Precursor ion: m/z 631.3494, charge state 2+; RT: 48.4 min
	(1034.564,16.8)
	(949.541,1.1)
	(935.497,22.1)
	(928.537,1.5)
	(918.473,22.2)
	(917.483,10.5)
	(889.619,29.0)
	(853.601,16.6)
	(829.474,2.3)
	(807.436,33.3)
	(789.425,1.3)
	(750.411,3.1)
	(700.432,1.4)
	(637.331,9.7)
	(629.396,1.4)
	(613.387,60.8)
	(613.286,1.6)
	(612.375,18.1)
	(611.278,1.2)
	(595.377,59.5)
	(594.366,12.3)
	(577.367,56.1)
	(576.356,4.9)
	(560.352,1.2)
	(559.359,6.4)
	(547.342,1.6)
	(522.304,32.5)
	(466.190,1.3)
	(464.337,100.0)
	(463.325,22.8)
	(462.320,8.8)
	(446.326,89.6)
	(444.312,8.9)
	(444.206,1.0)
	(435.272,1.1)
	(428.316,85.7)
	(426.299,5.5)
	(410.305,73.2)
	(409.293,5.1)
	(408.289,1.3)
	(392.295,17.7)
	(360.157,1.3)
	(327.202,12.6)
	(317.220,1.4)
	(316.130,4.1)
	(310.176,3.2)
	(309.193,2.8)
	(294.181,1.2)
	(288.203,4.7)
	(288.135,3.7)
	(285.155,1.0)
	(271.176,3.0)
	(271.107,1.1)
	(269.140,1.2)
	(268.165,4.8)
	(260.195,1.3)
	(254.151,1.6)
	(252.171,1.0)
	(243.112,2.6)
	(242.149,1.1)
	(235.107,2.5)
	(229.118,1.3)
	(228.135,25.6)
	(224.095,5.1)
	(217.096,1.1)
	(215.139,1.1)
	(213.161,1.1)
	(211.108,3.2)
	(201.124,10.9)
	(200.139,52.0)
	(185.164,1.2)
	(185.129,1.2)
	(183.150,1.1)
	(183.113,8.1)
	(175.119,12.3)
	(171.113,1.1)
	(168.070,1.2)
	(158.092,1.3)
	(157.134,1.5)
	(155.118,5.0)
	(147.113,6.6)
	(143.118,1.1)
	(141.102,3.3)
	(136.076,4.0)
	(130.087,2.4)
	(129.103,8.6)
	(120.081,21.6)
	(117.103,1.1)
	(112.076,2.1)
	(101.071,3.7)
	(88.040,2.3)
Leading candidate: NLVQGIDSFIR 0.99
Formula: C56H92N16O17
Calculated monoisotopic mass: 1260.6826 Da
Error: +1.3 ppm
Bond coverage: 9 of 10
Protein's organism: Mus musculus
Stretches of unproven order: N1-L2
Fragment assignments: immonium D = 88.040 | immonium Q = 101.071 | immonium F = 120.081 | y1-NH3 = 158.092 | y1 = 175.119 | a2 = 200.139 | b2-NH3 = 211.108 | b2 = 228.135 | y2-NH3 = 271.176 | int VQG = 285.155 | y2 = 288.203 | b3-H2O = 309.193 | b3-NH3 = 310.176 | b3 = 327.202 | y3 = 435.272 | y4 = 522.304 | y5 = 637.331 | y6 = 750.411 | y7-H2O = 789.425 | y7 = 807.436 | y8-H2O = 917.483 | y8-NH3 = 918.473 | y8 = 935.497 | y9 = 1034.564

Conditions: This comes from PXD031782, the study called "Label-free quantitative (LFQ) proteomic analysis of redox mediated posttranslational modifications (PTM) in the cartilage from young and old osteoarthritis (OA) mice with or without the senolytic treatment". Source organism: Mus musculus. The digest was prepared with trypsin. The peptides were measured on Q Exactive HF.